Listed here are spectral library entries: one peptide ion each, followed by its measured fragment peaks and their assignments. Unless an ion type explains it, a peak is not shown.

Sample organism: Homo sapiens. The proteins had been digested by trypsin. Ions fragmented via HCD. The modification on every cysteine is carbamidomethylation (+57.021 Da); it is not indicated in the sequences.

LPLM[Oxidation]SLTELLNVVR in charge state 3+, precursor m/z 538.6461
158.092   2 = y1-17; 175.119   18 = y1
183.149   3 = a2; 186.123   4 = NV-28 internal
197.128   2 = LT-18 internal; 199.180   4 = LL-28 internal
211.143   3 = b2; 213.087   2 = TE-18 internal
214.118   5 = NV internal; 215.138   2 = LT internal
227.175   2 = LL internal; 228.134   6 = LN internal
231.097   2 = TE internal; 257.160   8 = y2-17
274.186   16 = y2; 292.181   1 = y5-17^2
300.694   2 = y5^2; 313.187   2 = NVV internal
324.227   1 = b3; 327.203   2 = LNV internal
348.158   1 = LM[Oxidation]S internal; 356.227   2 = y3-17
358.178   13 = PLM[Oxidation] internal; 373.255   19 = y3
445.210   4 = PLM[Oxidation]S internal; 470.271   12 = y4-17
471.267   7 = b4; 487.297   100 = y4
494.292   1 = b5-64; 530.299   4 = a5
540.283   9 = b5-18; 558.294   12 = b5
583.356   5 = y5-17; 600.381   59 = y5
607.381   1 = b6-64; 653.366   3 = b6-18
659.340   3 = PLM[Oxidation]SLT internal; 671.377   7 = b6
696.441   2 = y6-17; 713.465   17 = y6
754.415   13 = b7-18; 772.427   4 = b7
824.494   2 = y7-18; 825.485   2 = y7-17
837.468   5 = b8-64; 842.507   7 = y7
873.472   4 = a8; 883.455   11 = b8-18
901.467   29 = b8; 943.554   2 = y8
950.550   2 = b9-64; 986.556   3 = a9
996.539   4 = b9-18; 1014.551   9 = b9
Confidence: 98%